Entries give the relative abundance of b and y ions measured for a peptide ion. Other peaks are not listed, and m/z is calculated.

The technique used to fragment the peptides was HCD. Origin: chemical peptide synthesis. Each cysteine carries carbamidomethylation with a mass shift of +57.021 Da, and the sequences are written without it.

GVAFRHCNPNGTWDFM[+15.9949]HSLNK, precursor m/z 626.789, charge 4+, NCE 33
147.1128; I=571 y1
157.0972; I=571 b2
228.1343; I=297 b3
261.1557; I=476 y2
299.6690; I=178 y5^2
373.1867; I=59 y6^2
374.2398; I=190 y3
375.2027; I=59 b4
414.7003; I=285 b7^2
446.7209; I=202 y7^2
461.2718; I=547 y4
471.7218; I=999 b8^2
504.2344; I=71 y8^2
520.2482; I=166 b9^2
521.5734; I=143 y13^3
531.3038; I=321 b5
577.2697; I=285 b10^2
597.2740; I=238 y9^2
598.3307; I=606 y5
605.7803; I=297 b11^2
647.7979; I=262 y10^2
656.3042; I=333 b12^2
668.3627; I=476 b6
676.3086; I=83 y11^2
733.3301; I=178 y12^2
745.3661; I=297 y6
749.3439; I=95 b13^2
781.8564; I=238 y13^2
806.8573; I=654 b14^2
880.3915; I=238 b15^2
892.4346; I=214 y7
942.4363; I=738 b8
1007.4615; I=250 y8
1193.5408; I=119 y9

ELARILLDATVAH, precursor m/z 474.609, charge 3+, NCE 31
156.0768; I=999 y1
214.1186; I=39 y4^2
227.1139; I=868 y2
243.1339; I=53 b2
292.1818; I=13 b5^2
314.1711; I=26 b3
326.1823; I=289 y3
427.2299; I=460 y4
470.2722; I=66 b4
498.2671; I=447 y5
554.8273; I=39 y10^2
583.3562; I=184 b5
590.3458; I=355 y11^2
613.2940; I=841 y6
646.8879; I=66 y12^2
696.4403; I=329 b6
726.3781; I=302 y7
809.5244; I=53 b7
839.4622; I=26 y8
924.5513; I=66 b8
995.5884; I=26 b9

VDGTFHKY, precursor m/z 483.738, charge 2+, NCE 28
182.0812; I=140 y1
215.1026; I=410 b2
272.1241; I=60 b3
297.6554; I=20 y4^2
310.1761; I=190 y2
348.1792; I=30 y5^2
373.1718; I=20 b4
376.6899; I=400 y6^2
393.2007; I=30 b7^2
434.2034; I=410 y7^2
447.2350; I=180 y3
594.3035; I=160 y4
657.2991; I=70 b6
695.3511; I=70 y5
752.3726; I=739 y6
785.3940; I=60 b7
867.3995; I=999 y7

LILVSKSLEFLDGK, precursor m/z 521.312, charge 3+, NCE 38
147.1128; I=859 y1
204.1343; I=969 y2
227.1754; I=919 b2
319.1612; I=599 y3
340.2595; I=80 b3
432.2453; I=320 y4
518.7873; I=210 y9^2
562.3033; I=460 y10^2
579.3137; I=480 y5
668.3796; I=210 y12^2
708.3563; I=290 y6
724.9216; I=60 y13^2
821.4404; I=260 y7
908.4724; I=999 y8
1036.5674; I=150 y9
1123.5994; I=579 y10
1222.6677; I=60 y11

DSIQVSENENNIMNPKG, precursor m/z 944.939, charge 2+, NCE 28
203.0663; I=110 b2
204.1343; I=110 y2
301.1870; I=999 y3
316.1503; I=280 b3
415.2299; I=549 y4
444.2089; I=649 b4
543.2773; I=320 b5
546.2704; I=350 y5
630.3093; I=80 b6
659.3545; I=110 y6
773.3975; I=130 y7
787.3674; I=70 y14^2
887.4404; I=230 y8
1002.4374; I=80 b9
1016.4830; I=160 y9
1130.5259; I=280 y10
1259.5685; I=160 y11
1343.6074; I=50 b12
1346.6005; I=819 y12
1445.6689; I=260 y13

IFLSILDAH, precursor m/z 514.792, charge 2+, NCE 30
156.0768; I=340 y1
227.1139; I=320 y2
261.1598; I=899 b2
328.1741; I=60 y6^2
342.1408; I=220 y3
374.2438; I=50 b3
455.2249; I=320 y4
461.2758; I=50 b4
568.3090; I=190 y5
655.3409; I=719 y6
768.4250; I=999 y7
915.4935; I=270 y8

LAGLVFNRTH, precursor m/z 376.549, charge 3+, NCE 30
129.0659; I=30 y2^2
156.0768; I=200 y1
185.1284; I=120 b2
242.1499; I=320 b3
257.1244; I=40 y2
264.1379; I=20 y4^2
337.6721; I=150 y5^2
387.2063; I=250 y6^2
413.2256; I=30 y3
443.7483; I=40 y7^2
472.2591; I=70 y8^2
507.7776; I=40 y9^2
527.2685; I=300 y4
674.3369; I=999 y5
773.4053; I=450 y6
886.4894; I=20 y7
943.5108; I=20 y8

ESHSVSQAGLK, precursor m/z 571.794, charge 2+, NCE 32
147.1128; I=240 y1
217.0819; I=20 b2
260.1969; I=90 y2
317.2183; I=160 y3
354.1408; I=200 b3
388.2554; I=130 y4
413.6881; I=10 b8^2
441.1729; I=90 b4
463.7563; I=929 y9^2
507.2724; I=220 y10^2
516.3140; I=60 y5
540.2413; I=60 b5
603.3461; I=490 y6
627.2733; I=30 b6
702.4145; I=370 y7
755.3318; I=30 b7
789.4465; I=999 y8
826.3690; I=30 b8
883.3904; I=130 b9
926.5054; I=80 y9
996.4745; I=50 b10

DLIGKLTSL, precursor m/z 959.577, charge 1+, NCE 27
219.1339; I=20 y2
229.1183; I=230 b2
320.1816; I=10 y3
342.2024; I=250 b3
399.2238; I=140 b4
527.3188; I=270 b5
561.3607; I=140 y5
618.3821; I=410 y6
640.4028; I=999 b6
731.4662; I=140 y7
741.4505; I=549 b7
828.4825; I=220 b8
844.5502; I=80 y8

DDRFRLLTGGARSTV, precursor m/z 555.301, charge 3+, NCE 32
118.0863; I=182 y1
219.1339; I=182 y2
345.6695; I=454 b5^2
374.7010; I=91 y8^2
387.1623; I=182 b3
458.7536; I=91 b7^2
509.2774; I=91 b8^2
565.8356; I=91 y11^2
566.2989; I=182 b10^2
590.3256; I=272 y6
601.8174; I=182 b11^2
639.3699; I=454 y12^2
647.3471; I=999 y7
748.3948; I=908 y8
861.4789; I=182 y9
974.5629; I=91 y10

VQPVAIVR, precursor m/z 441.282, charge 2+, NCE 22
228.1343; I=390 b2
327.7185; I=370 y6^2
458.3085; I=30 y4
557.3770; I=10 y5
654.4297; I=999 y6

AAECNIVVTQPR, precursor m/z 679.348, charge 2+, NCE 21
143.0815; I=60 b2
175.1190; I=20 y1
272.1241; I=40 b3
272.1717; I=380 y2
400.2303; I=190 y3
432.1548; I=60 b4
501.2780; I=430 y4
543.7899; I=160 y9^2
546.1977; I=60 b5
600.3464; I=549 y5
608.3112; I=210 y10^2
643.8297; I=20 y11^2
659.2817; I=390 b6
699.4148; I=999 y6
758.3502; I=200 b7
812.4988; I=130 y7
857.4186; I=190 b8
926.5418; I=170 y8
958.4662; I=70 b9
1086.5248; I=220 b10
1215.6150; I=20 y10

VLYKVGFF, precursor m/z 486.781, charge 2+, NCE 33
166.0863; I=230 y1
213.1598; I=290 b2
313.1547; I=140 y2
370.1761; I=40 y3
469.2445; I=160 y4
504.3181; I=190 b4
597.3395; I=360 y5
603.3865; I=20 b5
660.4079; I=40 b6
760.4028; I=999 y6
807.4763; I=20 b7
873.4869; I=190 y7